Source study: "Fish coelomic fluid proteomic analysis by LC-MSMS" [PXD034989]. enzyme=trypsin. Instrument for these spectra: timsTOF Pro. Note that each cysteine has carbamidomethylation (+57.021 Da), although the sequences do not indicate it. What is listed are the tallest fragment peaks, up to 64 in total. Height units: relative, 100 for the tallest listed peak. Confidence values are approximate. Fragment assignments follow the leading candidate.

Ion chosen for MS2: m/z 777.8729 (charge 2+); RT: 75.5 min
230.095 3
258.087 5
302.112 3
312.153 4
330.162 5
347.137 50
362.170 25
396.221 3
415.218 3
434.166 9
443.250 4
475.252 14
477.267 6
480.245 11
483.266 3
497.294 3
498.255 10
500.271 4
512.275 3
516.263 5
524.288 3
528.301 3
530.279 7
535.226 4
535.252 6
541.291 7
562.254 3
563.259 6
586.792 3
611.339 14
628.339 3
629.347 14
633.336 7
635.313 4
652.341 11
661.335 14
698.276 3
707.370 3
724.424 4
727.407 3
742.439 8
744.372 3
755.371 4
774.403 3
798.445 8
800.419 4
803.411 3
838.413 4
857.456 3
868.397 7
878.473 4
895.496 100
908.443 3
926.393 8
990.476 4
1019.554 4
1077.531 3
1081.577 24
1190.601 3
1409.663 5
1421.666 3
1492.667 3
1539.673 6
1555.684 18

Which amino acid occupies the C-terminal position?
Alanine [A].

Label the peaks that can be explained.
347.137 [y3], 434.166 [y4], 535.226 [y5], 698.276 [y6], 926.393 [y8], 330.162 [b3], 443.250 [b4], 530.279 [b5], 629.347 [b6], 742.439 [b7], 857.456 [b8], 312.153 [b3-H2O], 512.275 [b5-H2O], 611.339 [b6-H2O], 724.424 [b7-H2O], 1190.601 [b11-H2O], 415.218 [internal SVID]

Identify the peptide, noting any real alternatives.
ISELSVIDYTSPCA, probability 0.99
Likely interfering peptide: DVFLWPAVQQQPK (2+, m/z 778.42): 362.170 [b3], 475.252 [b4], 628.339 [y5], 661.335 [b5], 727.407 [y6], 798.445 [y7], 895.496 [y8], 1081.577 [y9]